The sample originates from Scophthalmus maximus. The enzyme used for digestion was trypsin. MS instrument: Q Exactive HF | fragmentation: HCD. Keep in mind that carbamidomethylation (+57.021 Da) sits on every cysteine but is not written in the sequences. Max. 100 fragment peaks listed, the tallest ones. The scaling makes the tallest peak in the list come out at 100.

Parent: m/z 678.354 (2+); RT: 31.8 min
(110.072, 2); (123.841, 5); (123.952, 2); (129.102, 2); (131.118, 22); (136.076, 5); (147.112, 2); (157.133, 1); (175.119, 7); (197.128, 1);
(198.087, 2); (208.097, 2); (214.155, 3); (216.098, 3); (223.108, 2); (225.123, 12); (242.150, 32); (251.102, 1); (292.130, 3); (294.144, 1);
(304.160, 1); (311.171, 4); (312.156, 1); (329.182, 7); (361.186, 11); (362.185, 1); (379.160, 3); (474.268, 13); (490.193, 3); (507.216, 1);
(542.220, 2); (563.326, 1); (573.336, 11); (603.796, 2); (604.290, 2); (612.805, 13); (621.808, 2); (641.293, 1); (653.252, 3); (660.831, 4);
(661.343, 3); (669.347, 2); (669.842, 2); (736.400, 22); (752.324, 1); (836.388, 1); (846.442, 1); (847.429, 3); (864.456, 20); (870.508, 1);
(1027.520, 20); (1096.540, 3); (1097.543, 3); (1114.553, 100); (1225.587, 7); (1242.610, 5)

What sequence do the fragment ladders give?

The neutral mass of the precursor (m/z 678.354, 2+) is 1354.693 Da.

Start at 19.018 (water plus a proton) and follow the y series from the C-terminus:
y1 175.119: +156.101 = R
y2 304.160: +129.041 = E
y3 361.186: +57.026 = G
y4 474.268: +113.082 = L/I
y5 573.336: +99.068 = V
y6 736.400: +163.064 = Y
y7 864.456: +128.056 = Q
y8 1027.520: +163.064 = Y
y9 1114.553: +87.033 = S
y10 1242.610: +128.057 = Q
Mass difference, last y ion to MH+: 113.09 = L/I

b series, reading in from the N-terminus, initial value a proton (1.007):
b2 242.150: +241.143 = maybe L/I + Q; order not shown
b3 329.182: +87.032 = S

Calculated mass 1354.688 Da; matched peptide IQSYQYVLGER. These steps cannot tell L from I.

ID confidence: high
Fragment assignments: 136.076 (immonium Y); 175.119 (y(1)); 198.087 (internal QS-H2O); 214.155 (a(2)); 216.098 (internal QS); 223.108 (internal SY-CO); 225.123 (b(2)-NH3); 242.150 (b(2)); 251.102 (internal SY); 292.130 (internal YQ); 304.160 (y(2)); 311.171 (b(3)-H2O); 312.156 (b(3)-NH3); 329.182 (b(3)); 361.186 (y(3)); 379.160 (internal QSY); 474.268 (y(4)); 507.216 (internal QSYQ); 573.336 (y(5)); 612.805 (y(10)-H2O^2); 621.808 (y(10)^2); 669.347 (p-H2O^2); 669.842 (p-NH3^2); 736.400 (y(6)); 846.442 (y(7)-H2O); 847.429 (y(7)-NH3); 864.456 (y(7)); 1027.520 (y(8)); 1096.540 (y(9)-H2O); 1097.543 (y(9)-H2O+i); 1114.553 (y(9)); 1225.587 (y(10)-NH3); 1242.610 (y(10))